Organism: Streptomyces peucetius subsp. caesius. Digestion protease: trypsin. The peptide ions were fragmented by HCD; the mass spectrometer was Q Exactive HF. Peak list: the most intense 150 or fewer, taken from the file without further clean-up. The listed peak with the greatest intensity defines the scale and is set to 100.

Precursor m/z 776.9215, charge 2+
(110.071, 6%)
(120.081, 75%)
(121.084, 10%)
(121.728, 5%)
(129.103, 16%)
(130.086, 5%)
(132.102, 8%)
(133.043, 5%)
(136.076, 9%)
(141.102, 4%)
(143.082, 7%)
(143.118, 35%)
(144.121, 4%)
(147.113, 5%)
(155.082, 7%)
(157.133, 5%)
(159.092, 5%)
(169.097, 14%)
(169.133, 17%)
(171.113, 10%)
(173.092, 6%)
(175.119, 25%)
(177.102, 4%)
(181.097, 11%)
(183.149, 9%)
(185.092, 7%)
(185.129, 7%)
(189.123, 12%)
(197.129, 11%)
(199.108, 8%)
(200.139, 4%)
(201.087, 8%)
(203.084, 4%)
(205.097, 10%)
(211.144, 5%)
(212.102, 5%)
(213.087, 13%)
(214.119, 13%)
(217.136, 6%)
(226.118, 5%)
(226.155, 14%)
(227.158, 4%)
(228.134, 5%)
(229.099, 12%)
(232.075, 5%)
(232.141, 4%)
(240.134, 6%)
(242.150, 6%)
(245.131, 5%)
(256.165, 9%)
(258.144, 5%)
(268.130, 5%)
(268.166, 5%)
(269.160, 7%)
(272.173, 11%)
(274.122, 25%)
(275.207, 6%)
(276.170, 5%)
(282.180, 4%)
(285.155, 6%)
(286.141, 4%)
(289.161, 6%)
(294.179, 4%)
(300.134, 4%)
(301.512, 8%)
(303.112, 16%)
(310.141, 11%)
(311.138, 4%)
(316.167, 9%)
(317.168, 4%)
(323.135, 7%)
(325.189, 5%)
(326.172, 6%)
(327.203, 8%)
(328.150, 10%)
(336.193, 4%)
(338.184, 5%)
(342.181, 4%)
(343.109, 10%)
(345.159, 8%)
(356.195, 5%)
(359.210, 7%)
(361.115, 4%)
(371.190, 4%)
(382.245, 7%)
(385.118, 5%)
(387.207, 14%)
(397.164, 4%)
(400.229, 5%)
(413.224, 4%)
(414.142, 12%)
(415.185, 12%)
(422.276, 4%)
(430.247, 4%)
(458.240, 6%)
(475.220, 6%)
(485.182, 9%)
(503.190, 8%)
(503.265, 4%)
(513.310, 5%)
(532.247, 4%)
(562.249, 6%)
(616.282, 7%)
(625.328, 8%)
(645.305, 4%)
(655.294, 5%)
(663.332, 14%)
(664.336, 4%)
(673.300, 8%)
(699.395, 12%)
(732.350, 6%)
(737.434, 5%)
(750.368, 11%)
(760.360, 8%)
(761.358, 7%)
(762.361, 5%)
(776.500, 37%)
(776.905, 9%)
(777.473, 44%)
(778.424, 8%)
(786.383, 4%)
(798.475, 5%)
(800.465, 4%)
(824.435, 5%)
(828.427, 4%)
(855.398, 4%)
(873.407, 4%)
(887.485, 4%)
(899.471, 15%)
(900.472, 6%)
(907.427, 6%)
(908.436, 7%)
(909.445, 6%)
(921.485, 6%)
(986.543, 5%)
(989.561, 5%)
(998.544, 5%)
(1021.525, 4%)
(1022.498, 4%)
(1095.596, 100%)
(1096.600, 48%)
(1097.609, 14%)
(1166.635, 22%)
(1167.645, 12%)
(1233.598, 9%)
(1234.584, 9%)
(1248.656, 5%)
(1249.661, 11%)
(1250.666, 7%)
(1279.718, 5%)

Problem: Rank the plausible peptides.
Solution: AAMLAPVAEWLQPR
Match probability: 0.99

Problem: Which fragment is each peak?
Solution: 143.082 b2, 159.092 immonium W, 175.119 y1, 268.166 APV internal, 272.173 y2, 274.122 b3, 282.180 LAP internal, 316.167 AML internal, 317.168 AML internal M+1, 359.210 a4, 387.207 b4, 400.229 y3, 413.224 MLAP internal, 430.247 a5, 458.240 b5, 513.310 y4, 699.395 y5, 899.471 y7, 900.472 y7 M+1, 998.544 y8, 1095.596 y9, 1096.600 y9 M+1, 1097.609 y9 M+2, 1166.635 y10, 1167.645 y10 M+1, 1279.718 y11

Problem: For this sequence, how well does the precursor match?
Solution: From the calculated m/z, 776.9189, an error of +3.4 ppm follows.

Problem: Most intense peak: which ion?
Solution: The peak at m/z 1095.596 is the ion y9, which here means the last 9 residues (PVAEWLQPR), charge 1+.